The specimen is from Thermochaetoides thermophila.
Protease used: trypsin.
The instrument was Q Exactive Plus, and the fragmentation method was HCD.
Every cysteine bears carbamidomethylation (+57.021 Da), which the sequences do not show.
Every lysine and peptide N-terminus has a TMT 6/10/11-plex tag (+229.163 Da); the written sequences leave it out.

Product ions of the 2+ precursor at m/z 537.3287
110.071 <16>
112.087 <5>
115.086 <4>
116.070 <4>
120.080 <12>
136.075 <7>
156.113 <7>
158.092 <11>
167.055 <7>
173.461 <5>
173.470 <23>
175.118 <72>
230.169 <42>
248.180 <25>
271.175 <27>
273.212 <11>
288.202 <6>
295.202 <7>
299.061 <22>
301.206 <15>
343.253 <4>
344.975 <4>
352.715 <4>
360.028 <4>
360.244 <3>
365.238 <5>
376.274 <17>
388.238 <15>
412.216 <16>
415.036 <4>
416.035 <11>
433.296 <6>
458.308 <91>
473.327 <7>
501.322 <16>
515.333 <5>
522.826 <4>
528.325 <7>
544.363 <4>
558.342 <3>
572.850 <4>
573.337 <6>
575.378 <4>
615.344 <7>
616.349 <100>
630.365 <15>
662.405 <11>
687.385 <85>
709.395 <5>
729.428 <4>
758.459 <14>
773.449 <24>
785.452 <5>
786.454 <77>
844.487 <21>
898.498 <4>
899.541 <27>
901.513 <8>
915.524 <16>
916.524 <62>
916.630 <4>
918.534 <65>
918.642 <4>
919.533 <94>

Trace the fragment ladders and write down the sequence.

The precursor sits at m/z 537.3287 with charge 2+, so the neutral mass is 1072.643 Da.

y fragments, read from the C-terminus, starting with one water and one proton (19.018):
y1 175.118: +156.100 = R
y2 288.202: +113.084 = L/I
y4 458.308: +170.106 = possibly A + V, or G + L/I (order not shown)
y5 573.337: +115.029 = D
y7 773.449: +200.112 = possibly L/I + S, or T + V (order not shown)
Last y ion to whole peptide (MH+): 300.20 = A with the terminal +229.16

The b-ion series, read from the N-terminus, with a start of 1.007 (one proton):
b1 301.206: +300.199 = A with the terminal +229.16
b2 388.238: +87.032 = S
b3 501.322: +113.084 = L/I
b4 616.349: +115.027 = D
b5 687.385: +71.036 = A
b6 786.454: +99.069 = V
b7 899.541: +113.087 = L/I
MH+ - H2O - last b ion: 156.10 = R

Matched to ASLDAVLR, 1072.644 Da calc. The masses do not tell L from I, so that choice is not read from the ladders.

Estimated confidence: very strong, 99%
Ion assignments: 175.118 y1, 288.202 y2, 458.308 y4, 573.337 y5, 773.449 y7, 301.206 b1, 388.238 b2, 501.322 b3, 616.349 b4, 687.385 b5, 786.454 b6, 899.541 b7, 158.092 y1-NH3, 271.175 y2-NH3, 273.212 a1, 360.244 a2, 473.327 a3, 758.459 a6, 528.325 parent-H2O^2, 112.087 imm(R-NH3), 230.169 tag ion